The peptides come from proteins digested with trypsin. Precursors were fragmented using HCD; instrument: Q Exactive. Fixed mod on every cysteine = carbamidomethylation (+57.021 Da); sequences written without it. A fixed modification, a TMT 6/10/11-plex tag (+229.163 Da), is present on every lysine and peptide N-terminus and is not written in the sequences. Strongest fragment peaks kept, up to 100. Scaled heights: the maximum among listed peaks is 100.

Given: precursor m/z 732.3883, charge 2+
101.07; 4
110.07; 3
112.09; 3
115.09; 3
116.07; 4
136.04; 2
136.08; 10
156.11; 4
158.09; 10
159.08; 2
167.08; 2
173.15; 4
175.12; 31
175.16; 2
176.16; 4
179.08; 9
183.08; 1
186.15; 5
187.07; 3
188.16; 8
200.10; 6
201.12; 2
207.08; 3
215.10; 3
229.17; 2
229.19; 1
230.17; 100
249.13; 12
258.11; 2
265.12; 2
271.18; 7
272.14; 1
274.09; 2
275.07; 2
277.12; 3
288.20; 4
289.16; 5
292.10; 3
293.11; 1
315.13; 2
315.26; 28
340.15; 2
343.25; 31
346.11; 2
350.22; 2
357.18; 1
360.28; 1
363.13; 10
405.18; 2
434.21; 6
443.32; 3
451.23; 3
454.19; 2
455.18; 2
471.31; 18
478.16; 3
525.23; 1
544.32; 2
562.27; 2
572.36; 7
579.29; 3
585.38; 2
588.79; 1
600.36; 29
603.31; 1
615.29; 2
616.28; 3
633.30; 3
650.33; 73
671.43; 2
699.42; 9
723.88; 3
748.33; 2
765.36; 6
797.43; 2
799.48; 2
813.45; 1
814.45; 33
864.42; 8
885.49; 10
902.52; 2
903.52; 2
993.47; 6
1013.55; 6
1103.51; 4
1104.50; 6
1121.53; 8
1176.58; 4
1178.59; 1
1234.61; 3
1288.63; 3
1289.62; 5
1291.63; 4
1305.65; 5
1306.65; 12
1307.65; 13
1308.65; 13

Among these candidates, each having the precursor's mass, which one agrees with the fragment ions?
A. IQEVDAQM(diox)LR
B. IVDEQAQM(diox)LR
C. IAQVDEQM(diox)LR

A, i.e. IQEVDAQM(diox)LR. Counting the matched b and y ions gives 17 for A, 11 for B and 9 for C.

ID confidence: 90%
Fragment assignments: 175.12 -> y1+ | 288.20 -> y2+ | 451.23 -> y3+ | 579.29 -> y4+ | 650.33 -> y5+ | 765.36 -> y6+ | 864.42 -> y7+ | 993.47 -> y8+ | 1121.53 -> y9+ | 343.25 -> b1+ | 471.31 -> b2+ | 600.36 -> b3+ | 699.42 -> b4+ | 814.45 -> b5+ | 885.49 -> b6+ | 1013.55 -> b7+ | 1176.58 -> b8+ | 158.09 -> y1-NH3+ | 271.18 -> y2-NH3+ | 434.21 -> y3-NH3+ | 562.27 -> y4-NH3+ | 633.30 -> y5-NH3+ | 748.33 -> y6-NH3+ | 1103.51 -> y9-H2O+ | 1104.50 -> y9-NH3+ | 797.43 -> b5-NH3+ | 315.26 -> a1+ | 443.32 -> a2+ | 572.36 -> a3+ | 671.43 -> a4+ | 723.88 -> prec-NH3++ | 159.08 -> DA-CO internal | 187.07 -> DA internal | 200.10 -> AQ internal | 215.10 -> VD internal | 249.13 -> M(diox)L-CO internal | 258.11 -> QE internal | 277.12 -> M(diox)L internal | 292.10 -> QM(diox) internal | 315.13 -> DAQ internal | 357.18 -> QEV internal | 363.13 -> AQM(diox) internal | 405.18 -> QM(diox)L internal | 478.16 -> DAQM(diox) internal | 101.07 -> Q immonium | 112.09 -> R-NH3 immonium | 230.17 -> tag ion